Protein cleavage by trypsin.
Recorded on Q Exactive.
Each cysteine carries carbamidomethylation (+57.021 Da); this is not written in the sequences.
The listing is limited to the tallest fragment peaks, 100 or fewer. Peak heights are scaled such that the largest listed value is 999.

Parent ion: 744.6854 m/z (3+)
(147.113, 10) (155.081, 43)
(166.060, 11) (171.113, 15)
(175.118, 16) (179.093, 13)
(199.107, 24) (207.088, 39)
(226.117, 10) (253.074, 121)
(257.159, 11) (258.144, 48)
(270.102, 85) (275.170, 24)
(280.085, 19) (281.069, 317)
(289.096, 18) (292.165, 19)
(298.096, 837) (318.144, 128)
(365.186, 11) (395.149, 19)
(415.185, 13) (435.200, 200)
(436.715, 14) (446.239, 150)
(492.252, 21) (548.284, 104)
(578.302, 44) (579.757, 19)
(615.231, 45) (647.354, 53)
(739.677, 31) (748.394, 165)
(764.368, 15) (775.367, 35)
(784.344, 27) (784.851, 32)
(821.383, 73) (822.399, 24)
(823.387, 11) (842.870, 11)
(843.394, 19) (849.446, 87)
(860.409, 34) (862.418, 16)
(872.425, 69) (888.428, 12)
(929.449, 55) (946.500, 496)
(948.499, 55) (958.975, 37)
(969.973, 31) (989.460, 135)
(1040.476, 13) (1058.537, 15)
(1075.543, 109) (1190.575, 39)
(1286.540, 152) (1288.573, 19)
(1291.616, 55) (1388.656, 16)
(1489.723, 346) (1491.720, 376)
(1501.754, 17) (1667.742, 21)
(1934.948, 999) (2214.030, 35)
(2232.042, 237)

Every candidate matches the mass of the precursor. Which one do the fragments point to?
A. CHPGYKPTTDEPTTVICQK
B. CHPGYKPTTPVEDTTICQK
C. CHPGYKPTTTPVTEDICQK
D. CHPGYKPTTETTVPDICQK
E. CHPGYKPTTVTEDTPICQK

A, i.e. CHPGYKPTTDEPTTVICQK. Compare the matched b and y ions: 17 for A, 12 for B, 12 for C, 12 for D and 12 for E.

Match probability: 99%
Labelled peaks: {"147.113": "y1", "155.081": "int. PG", "171.113": "int. PT-CO", "199.107": "int. PT", "257.159": "y2-H2O", "258.144": "y2-NH3", "270.102": "a2", "275.170": "y2", "280.085": "b2-H2O", "289.096": "int. CQ", "292.165": "int. YK", "298.096": "b2", "318.144": "int. PGY", "395.149": "b3", "435.200": "y3", "446.239": "int. PGYK", "548.284": "y4", "615.231": "b5", "647.354": "y5", "748.394": "y6", "784.344": "b14-H2O^2", "784.851": "b14-H2O^2+i", "849.446": "y7", "946.500": "y8", "958.975": "y17-H2O^2", "1075.543": "y9", "1190.575": "y10", "1286.540": "b11", "1291.616": "y11", "1489.723": "y13", "1667.742": "b15-NH3", "1934.948": "y17", "2232.042": "prec"}